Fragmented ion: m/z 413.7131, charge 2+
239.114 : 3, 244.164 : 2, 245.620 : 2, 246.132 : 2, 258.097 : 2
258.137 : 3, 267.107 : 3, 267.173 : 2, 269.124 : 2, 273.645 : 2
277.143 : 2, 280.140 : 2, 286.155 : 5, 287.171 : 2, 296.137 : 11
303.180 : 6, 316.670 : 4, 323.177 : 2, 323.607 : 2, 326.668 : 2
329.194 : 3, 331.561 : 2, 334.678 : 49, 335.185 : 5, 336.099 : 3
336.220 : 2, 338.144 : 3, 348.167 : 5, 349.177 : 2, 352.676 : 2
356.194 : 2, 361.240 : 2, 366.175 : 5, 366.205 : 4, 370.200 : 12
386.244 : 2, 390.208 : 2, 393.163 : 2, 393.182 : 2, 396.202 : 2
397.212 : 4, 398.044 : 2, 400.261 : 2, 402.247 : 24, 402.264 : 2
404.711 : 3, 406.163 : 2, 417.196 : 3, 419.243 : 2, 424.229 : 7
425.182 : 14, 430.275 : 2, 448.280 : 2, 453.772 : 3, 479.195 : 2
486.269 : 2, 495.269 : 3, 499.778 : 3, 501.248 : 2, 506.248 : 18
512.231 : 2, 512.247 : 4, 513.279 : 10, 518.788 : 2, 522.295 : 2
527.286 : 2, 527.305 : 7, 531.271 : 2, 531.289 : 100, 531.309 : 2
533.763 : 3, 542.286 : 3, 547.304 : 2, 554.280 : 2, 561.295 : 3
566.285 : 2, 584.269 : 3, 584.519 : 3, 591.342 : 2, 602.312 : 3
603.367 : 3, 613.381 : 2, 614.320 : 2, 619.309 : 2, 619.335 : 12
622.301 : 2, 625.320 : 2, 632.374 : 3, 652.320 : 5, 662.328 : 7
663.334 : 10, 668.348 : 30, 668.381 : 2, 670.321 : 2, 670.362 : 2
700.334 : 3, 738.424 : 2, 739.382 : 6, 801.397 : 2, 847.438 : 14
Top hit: SAHEVQR, probability 95%
Formula: C33H55N13O12; Theoretical neutral mass: 825.4093 Da; Precursor error: +2.8 ppm; Backbone bonds with an ion: 5 of 6
Annotation:
- y2, 303.180
- y3, 402.247
- y4, 531.289
- y5, 668.348
- y5(2+), 334.678
- y6, 739.382
- y6(2+), 370.200
- b3, 296.137
- b4, 425.182
- y2-NH3, 286.155
- y4-H2O, 513.279
- prec-H2O(2+), 404.711
- internal HE-CO, 239.114
- internal HE, 267.107

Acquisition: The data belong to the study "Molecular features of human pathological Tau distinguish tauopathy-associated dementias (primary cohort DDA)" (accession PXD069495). Sample species: Homo sapiens. Sample conditions: material: cerebral cortex; clinical group: chronic traumatic encephalopathy; extract: sarkosyl-insoluble fraction. The peptides result from digestion with trypsin. Acquisition was done on timsTOF Pro.